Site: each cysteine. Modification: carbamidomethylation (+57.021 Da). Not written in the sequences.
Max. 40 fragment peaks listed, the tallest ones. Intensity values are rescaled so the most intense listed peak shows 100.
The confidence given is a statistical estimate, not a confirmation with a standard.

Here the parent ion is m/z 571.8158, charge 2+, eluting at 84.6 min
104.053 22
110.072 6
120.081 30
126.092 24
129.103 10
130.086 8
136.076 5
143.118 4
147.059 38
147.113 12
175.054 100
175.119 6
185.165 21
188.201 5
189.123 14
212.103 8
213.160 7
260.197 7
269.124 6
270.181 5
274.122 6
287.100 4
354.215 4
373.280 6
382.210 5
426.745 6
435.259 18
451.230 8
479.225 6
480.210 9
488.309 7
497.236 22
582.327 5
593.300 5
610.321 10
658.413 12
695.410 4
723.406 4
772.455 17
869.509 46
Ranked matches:
1) (+43.01)-MVPNGLDILK (99%)
Formula: C50H87N13O15S
Calculated mass: 1141.6165 Da
Precursor mass error: +0.5 ppm
Cleavages seen: 8 of 9
Protein's organism: Homo sapiens
Assigned peaks: y1+ 147.113, y2+ 260.197, y3+ 373.280, y4+ 488.309, y6+ 658.413, y7+ 772.455, y8+ 869.509, y8++ 435.259, b1+ 175.054, b2+ 274.122, y1-H2O+ 129.103, y1-NH3+ 130.086, y8-NH3++ 426.745, a1+ 147.059, int(PN) 212.103, int(PNG) 269.124, int(PNGL) 382.210, int(PNGLD) 497.236, int(PNGLDI) 610.321, immonium M 104.053

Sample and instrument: The sample was sourced from Homo sapiens. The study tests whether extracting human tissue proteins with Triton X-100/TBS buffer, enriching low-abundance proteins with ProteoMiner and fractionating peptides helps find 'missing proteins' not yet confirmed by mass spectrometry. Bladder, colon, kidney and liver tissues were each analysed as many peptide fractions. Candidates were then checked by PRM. The peptides result from digestion with trypsin. Fragment ions were generated by HCD.